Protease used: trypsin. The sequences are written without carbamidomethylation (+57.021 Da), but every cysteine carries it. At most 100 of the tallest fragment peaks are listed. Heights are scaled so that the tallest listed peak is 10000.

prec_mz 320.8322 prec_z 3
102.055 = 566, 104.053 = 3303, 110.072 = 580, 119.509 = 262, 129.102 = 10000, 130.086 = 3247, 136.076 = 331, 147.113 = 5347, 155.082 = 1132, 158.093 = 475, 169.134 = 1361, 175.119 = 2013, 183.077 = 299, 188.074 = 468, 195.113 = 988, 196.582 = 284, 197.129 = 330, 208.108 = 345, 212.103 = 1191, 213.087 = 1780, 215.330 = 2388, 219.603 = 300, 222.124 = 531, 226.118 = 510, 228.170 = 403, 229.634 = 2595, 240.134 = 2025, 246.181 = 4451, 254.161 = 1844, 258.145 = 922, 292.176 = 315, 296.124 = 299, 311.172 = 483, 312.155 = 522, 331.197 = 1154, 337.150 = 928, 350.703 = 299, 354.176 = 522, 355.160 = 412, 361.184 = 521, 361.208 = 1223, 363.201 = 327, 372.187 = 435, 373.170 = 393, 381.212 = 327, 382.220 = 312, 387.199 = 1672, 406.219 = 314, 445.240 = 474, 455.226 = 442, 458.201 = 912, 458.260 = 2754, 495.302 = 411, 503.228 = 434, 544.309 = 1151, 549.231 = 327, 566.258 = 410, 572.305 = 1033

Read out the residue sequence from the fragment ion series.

The precursor is at m/z 320.8322, its charge is 3+, and its neutral mass is 959.475 Da.

y fragments, read from the C-terminus, starting with one water and one proton (19.018):
y1 147.113: +128.095 = K
y2 246.181: +99.068 = V
y3 361.208: +115.027 = D
y4 458.260: +97.052 = P
y5 572.305: +114.045 = N
Remainder from the last y ion to MH+: 388.18 = residues left unassigned

Sequence with mass gaps: <388.18>NPDVK.

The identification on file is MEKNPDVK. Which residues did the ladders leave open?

388.18 Da is MEK, whose residues add up to 388.178.
Its calculated mass is 959.475 Da, and the precursor gives 959.475.

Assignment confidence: high
Assigned peaks:
129.102: y1-H2O
147.113: y1
246.181: y2
104.053: imm. M
130.086: y1-NH3
458.260: y4
229.634: y4++
361.208: y3
572.305: y5
102.055: imm. E
312.155: int PDV
354.176: int EKN-H2O
455.226: int KNPD
372.187: int EKN
503.228: b4
228.170: y2-H2O
406.219: y7-H2O++
350.703: y6++